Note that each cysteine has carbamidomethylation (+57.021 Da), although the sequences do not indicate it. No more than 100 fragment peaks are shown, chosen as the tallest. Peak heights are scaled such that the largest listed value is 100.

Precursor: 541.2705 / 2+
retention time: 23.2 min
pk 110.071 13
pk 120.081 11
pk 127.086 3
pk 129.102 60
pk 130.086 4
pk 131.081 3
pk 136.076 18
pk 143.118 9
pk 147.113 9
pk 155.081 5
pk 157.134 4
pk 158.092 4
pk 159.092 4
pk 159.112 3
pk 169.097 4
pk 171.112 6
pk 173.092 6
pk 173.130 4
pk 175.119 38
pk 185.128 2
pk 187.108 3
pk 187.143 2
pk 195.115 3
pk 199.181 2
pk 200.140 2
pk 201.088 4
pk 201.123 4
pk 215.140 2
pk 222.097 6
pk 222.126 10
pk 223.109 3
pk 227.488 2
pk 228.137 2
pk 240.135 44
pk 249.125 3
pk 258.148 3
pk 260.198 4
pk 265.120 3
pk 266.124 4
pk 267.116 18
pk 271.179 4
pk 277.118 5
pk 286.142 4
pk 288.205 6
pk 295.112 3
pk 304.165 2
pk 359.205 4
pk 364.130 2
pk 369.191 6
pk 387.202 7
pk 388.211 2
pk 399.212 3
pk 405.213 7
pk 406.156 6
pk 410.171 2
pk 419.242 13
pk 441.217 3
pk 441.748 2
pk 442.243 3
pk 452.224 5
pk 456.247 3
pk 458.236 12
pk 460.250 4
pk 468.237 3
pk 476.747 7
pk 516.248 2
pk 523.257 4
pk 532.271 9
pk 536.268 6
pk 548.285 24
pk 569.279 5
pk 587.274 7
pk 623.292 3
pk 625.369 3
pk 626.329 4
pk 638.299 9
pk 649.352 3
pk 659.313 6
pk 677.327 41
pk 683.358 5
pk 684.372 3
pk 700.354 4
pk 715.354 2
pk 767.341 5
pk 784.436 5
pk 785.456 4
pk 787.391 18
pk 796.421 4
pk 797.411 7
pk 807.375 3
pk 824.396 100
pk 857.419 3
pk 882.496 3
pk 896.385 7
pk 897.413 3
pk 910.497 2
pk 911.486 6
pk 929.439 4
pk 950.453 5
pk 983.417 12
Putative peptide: EKFEEMIR (99%)
Mods: none | Mass error: -0.9 ppm | Matched intensity: 42% | Species: Bos taurus | Observed mass: 1080.526 Da | Order not fixed by the main ion series: none
Peak assignments:
y6: 824.396
b2-H2O: 240.135
y5: 677.327
y1: 175.119
y4: 548.285
y3: 419.242
F immonium: 120.081
y7++: 476.747
b3-H2O: 387.202
b3: 405.213
y5-H2O: 659.313
y2: 288.205
internal FE: 277.118
y2-NH3: 271.179
y1-NH3: 158.092
internal FE-CO: 249.125
y7-NH3++: 468.237
y6-NH3: 807.375
b4-H2O: 516.248
Looks chimeric with: VSEEWYNR/2 at m/z 541.75, with b2 187.108, y3 452.224, y4 638.299, y5 767.341, y6 896.385, y7 983.417

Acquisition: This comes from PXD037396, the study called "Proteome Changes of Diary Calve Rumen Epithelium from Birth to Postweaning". Source organism: Bos taurus. Sample conditions: strain: Holstein; material: rumen epithelium. The proteins underwent trypsin digestion. Tandem mass spectra were obtained on Q Exactive HF by means of HCD fragmentation.